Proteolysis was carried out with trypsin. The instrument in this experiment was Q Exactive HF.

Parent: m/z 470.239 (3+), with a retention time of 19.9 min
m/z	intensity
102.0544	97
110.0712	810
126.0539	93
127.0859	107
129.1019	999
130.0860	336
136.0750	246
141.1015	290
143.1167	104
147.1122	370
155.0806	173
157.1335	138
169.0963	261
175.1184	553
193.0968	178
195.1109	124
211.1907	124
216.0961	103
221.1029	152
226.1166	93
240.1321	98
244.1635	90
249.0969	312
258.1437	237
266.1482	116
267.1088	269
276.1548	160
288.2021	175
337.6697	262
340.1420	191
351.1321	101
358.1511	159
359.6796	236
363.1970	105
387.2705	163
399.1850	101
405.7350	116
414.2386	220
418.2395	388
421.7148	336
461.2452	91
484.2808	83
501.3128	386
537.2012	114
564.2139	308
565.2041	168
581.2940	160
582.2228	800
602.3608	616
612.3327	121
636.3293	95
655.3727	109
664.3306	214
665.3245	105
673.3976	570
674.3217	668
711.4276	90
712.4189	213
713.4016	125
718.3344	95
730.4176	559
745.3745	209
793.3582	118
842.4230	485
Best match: EHGSGNPGATNVLR (very likely)
Theoretical neutral mass: 1407.6855 Da
Matched intensity: 43%
Bond coverage: 9 of 13
Neutral mass: 1407.695 Da
Assigned peaks: 175.1184 = y1 +R; 288.2021 = y2 +L; 387.2705 = y3 +V; 501.3128 = y4 +N; 602.3608 = y5 +T; 673.3976 = y6 +A; 730.4176 = y7 +G; 414.2386 = y8^2+ +P; 267.1088 = b2 +EH; 582.2228 = b6; 340.1420 = b7^2+ +P; 249.0969 = b2-18; 564.2139 = b6-18; 565.2041 = b6-17; 102.0544 = a1; 127.0859 = internal PG-28; 155.0806 = internal PG; 216.0961 = internal TN; 226.1166 = internal PGA; 110.0712 = immonium H